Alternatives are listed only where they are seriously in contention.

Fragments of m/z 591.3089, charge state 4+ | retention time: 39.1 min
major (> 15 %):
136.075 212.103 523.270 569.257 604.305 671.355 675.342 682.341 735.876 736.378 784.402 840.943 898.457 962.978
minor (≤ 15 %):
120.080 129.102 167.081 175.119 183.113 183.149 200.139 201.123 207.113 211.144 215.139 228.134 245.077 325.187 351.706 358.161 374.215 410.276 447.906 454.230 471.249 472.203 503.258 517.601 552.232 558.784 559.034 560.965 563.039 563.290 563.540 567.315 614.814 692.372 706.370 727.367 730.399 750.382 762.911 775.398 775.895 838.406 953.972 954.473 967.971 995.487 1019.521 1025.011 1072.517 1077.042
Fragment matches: 175.119 = y1 | 374.215 = y3 | 503.258 = y4 | 604.305 = y5 | 675.342 = y6 | 838.406 = y7 | 1072.517 = y9 | 614.814 = y10²⁺ | 671.355 = y11²⁺ | 447.906 = y11³⁺ | 735.876 = y12²⁺ | 784.402 = y13²⁺ | 523.270 = y13³⁺ | 840.943 = y14²⁺ | 560.965 = y14³⁺ | 898.457 = y15²⁺ | 962.978 = y16²⁺ | 1019.521 = y17²⁺ | 750.382 = y19³⁺ | 563.039 = y19⁴⁺ | 211.144 = b2 | 325.187 = b3 | 567.315 = b5 | 682.341 = b6 | 762.911 = b13²⁺ | 727.367 = y12-NH3²⁺ | 775.398 = y13-H2O²⁺ | 775.895 = y13-NH3²⁺ | 953.972 = y16-H2O²⁺ | 954.473 = y16-NH3²⁺ | 183.149 = a2 | 200.139 = int. NL-CO | 212.103 = int. PN | 228.134 = int. NL | 245.077 = int. ED | 358.161 = int. LED | 454.230 = int. PNLE | 471.249 = int. LEDL | 472.203 = int. NLED | 569.257 = int. PNLED | 730.399 = int. PEIRPH | 136.075 = imm. Y | 563.290 = y19⁴⁺ M+1 | 563.540 = y19⁴⁺ M+2 | 736.378 = y12²⁺ M+1
Candidate: LPNLEDLPEIRPHYATEAQR
Confidence in the match: 99%
Mods: none | Molecular formula: C104H164N30O33 | Matched intensity: 89% | Precursor neutral mass: 2361.206 Da

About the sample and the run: The sample was taken from Prevotella intermedia ATCC 25611 = DSM 20706. Conditions of this sample: strain: ATCC 25611; medium: brain-heart infusion and tryptic soy broth with hemin, vitamin K and cysteine; time: 24 h growth. Proteolytic enzyme: trypsin. The mass spectrometer was Orbitrap Fusion Lumos.